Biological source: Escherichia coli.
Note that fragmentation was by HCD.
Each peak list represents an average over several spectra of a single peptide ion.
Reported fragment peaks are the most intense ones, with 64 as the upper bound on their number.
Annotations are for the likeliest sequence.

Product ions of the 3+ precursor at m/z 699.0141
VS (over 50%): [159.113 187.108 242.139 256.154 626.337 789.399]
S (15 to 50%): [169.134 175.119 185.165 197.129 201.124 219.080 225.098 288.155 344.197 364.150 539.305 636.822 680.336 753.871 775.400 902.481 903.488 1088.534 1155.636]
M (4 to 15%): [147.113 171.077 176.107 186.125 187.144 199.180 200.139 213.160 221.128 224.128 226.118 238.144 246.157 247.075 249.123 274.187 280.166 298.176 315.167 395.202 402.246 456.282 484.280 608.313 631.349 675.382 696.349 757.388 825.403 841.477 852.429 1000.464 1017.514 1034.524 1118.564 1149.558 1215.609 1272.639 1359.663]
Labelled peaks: 159.113 is a2, 175.119 is y1, 187.108 is b2, 225.098 is int(SH), 274.187 is y2, 395.202 is y6²⁺, 402.246 is y3, 539.305 is y4, 608.313 is y10²⁺, 626.337 is y5, 636.822 is y11²⁺, 680.336 is y12²⁺, 753.871 is y13²⁺, 789.399 is y6, 902.481 is y7, 1017.514 is y8, 1118.564 is y9, 1215.609 is y10, 1272.639 is y11, 1359.663 is y12
Top candidate: SVMT(cam)LFSGPTDIYSHQVR
Conf.: 0.99
Modified residues: carbamidomethylation on T4; Formula: C92H143N25O29S; Matched intensity: 44%; Backbone bonds with an ion: 14 of 17; Organism: Escherichia coli